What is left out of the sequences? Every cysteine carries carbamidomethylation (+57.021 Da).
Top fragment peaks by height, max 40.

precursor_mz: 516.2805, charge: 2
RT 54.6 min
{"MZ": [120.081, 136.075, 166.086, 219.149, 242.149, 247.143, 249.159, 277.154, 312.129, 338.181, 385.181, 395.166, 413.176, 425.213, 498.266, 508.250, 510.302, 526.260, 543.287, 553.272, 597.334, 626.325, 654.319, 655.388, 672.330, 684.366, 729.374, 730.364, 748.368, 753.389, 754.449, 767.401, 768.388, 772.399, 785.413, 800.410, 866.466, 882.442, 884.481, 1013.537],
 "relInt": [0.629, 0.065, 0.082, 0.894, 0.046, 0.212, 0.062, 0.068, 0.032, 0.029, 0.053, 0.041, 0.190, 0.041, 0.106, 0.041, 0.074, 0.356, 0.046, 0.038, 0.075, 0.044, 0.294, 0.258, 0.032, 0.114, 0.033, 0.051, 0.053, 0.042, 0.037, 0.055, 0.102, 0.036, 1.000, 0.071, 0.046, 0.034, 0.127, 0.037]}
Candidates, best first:
1. FVTSSHLQL: 0.99
Modified residues: none
Formula: C47H74N12O14
Calculated mass: 1030.5447 Da
Error: +1.6 ppm
Matched intensity: 66%
Bond coverage: 6 of 8
Protein match: Nucleolar pre-ribosomal-associated protein 1 (URB1, O60287)
Location: 645-653
Neutral mass: 1030.546 Da
Stretches of unproven order: H6-L7, Q8-L9
Interpreted peaks:
785.413 → y7
219.149 → a2
120.081 → imm. F
247.143 → b2
413.176 → int(TSSH)
884.481 → y8
684.366 → y6
768.388 → y7-NH3
597.334 → y5
510.302 → y4
767.401 → y7-H2O
866.466 → y8-H2O
242.149 → y2-H2O
425.213 → int(SSHL)
772.399 → b7
882.442 → b8-H2O
312.129 → int(SSH)
338.181 → int(SHL)

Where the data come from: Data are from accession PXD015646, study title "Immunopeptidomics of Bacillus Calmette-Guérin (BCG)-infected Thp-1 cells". The sample: organism: Homo sapiens infected with Mycobacterium bovis BCG; strain: THP-1; material: macrophage-like cells (PMA-differentiated); treatment: infection with BCG-GFP; extract: HLA class I-bound peptides (W6/32 immunoprecipitation); fraction: pooled odd HPLC fractions. The spectra come from peptides that were not subjected to protease digestion. The instrument was Orbitrap Fusion Lumos.